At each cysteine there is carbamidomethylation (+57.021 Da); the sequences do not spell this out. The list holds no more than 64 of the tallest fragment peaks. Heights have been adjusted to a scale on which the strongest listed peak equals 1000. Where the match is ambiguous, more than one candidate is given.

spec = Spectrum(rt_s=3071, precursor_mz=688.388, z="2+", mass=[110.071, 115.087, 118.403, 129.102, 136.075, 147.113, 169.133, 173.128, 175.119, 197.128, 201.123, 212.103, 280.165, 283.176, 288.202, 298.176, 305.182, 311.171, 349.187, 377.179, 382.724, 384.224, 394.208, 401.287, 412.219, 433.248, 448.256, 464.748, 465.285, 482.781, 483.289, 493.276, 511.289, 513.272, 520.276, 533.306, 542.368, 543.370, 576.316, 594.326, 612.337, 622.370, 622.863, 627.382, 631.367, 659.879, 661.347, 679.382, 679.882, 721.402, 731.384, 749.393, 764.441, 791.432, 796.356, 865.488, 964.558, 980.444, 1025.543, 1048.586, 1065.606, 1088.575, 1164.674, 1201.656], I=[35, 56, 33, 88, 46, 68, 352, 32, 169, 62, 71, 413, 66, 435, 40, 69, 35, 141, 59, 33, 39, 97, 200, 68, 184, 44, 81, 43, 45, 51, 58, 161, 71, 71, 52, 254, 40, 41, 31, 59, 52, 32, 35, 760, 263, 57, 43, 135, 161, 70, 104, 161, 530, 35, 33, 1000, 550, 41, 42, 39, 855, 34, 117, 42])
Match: GGPVTVTHPEIIR
Confidence: firm
Other possibilities: nothing close
Molecular formula: C61H102N18O18
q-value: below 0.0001
Observed mass: 1374.761 Da
Residues whose order the peaks leave open: P9-E10
Peak labels:
- imm. H, 110.071
- internal-PV-CO, 169.133
- internal-VT-CO, 173.128
- y1, 175.119
- internal-PV, 197.128
- internal-VT, 201.123
- b3, 212.103
- internal-PVT-H2O, 280.165
- a4, 283.176
- y2, 288.202
- internal-PVT, 298.176
- b4, 311.171
- y6++, 382.724
- a5, 384.224
- b5-H2O, 394.208
- y3, 401.287
- b5, 412.219
- y7++, 433.248
- y8++, 482.781
- a6, 483.289
- b6-H2O, 493.276
- b6, 511.289
- y9++, 533.306
- b7-H2O, 594.326
- b7, 612.337
- y5, 627.382
- y11++, 631.367
- y12++, 659.879
- p-H2O++, 679.382
- p-H2O++ isotope, 679.882
- a8, 721.402
- b8-H2O, 731.384
- b8, 749.393
- y6, 764.441
- y7, 865.488
- y8, 964.558
- y9-NH3, 1048.586
- y9, 1065.606
- b11, 1088.575
- y10, 1164.674
- b12, 1201.656

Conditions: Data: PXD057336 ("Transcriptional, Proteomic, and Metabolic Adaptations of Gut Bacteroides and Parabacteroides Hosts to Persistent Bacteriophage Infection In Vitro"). Protease for the digest: trypsin. Tandem mass spectra were obtained on Orbitrap Exploris 480 by means of HCD fragmentation.